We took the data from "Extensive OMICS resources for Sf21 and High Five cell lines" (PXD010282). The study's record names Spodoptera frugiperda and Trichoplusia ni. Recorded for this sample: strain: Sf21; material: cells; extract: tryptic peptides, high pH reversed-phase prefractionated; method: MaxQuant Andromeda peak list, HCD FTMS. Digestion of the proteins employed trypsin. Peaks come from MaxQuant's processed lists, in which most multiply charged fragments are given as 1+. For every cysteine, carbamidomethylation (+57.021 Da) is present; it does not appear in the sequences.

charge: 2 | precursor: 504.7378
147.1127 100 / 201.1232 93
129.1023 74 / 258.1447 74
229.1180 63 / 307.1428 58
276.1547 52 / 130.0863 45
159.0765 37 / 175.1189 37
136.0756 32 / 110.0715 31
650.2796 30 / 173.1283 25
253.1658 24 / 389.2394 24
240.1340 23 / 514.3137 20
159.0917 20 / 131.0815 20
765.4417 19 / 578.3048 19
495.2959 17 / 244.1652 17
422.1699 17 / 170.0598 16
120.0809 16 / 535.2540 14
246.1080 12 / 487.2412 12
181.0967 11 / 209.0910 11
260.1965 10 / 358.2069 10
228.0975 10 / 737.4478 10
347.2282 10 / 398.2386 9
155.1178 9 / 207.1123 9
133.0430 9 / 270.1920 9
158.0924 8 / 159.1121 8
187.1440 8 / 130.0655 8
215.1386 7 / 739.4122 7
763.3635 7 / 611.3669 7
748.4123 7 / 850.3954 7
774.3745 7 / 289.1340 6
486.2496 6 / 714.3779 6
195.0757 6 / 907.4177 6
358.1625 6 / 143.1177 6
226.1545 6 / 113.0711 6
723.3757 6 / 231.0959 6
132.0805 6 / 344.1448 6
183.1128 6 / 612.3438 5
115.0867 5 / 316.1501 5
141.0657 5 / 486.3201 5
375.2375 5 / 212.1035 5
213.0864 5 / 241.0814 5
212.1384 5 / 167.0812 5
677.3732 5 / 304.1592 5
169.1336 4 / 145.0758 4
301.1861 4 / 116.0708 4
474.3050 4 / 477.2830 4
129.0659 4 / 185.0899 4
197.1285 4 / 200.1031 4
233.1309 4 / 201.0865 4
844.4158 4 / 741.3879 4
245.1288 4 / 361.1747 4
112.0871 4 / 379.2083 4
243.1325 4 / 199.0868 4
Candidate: TGSIDLDCK
Confidence: 0.99
Modifications: only the fixed ones
Chemical formula: C40H69N11O17S
Monoisotopic mass: 1007.4594 Da
Mass error: +1.7 ppm
Intensity explained: 39%
Backbone bonds with an ion: 8 of 8
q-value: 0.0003
Observed mass: 1007.461 Da
Matched peaks:
- y1, 147.1127
- y1-18, 129.1023
- int(GSI), 258.1447
- y2, 307.1428
- y1-17, 130.0863
- b2, 159.0765
- y5, 650.2796
- int(GSI-18), 240.1340
- a2, 131.0815
- y3, 422.1699
- y4, 535.2540
- b3, 246.1080
- b3-18, 228.0975
- immonium C(cam), 133.0430
- y6, 763.3635
- y7, 850.3954
- y2-18, 289.1340
- y8, 907.4177
- int(DLD), 344.1448
- int(SID), 316.1501
- b2-18, 141.0657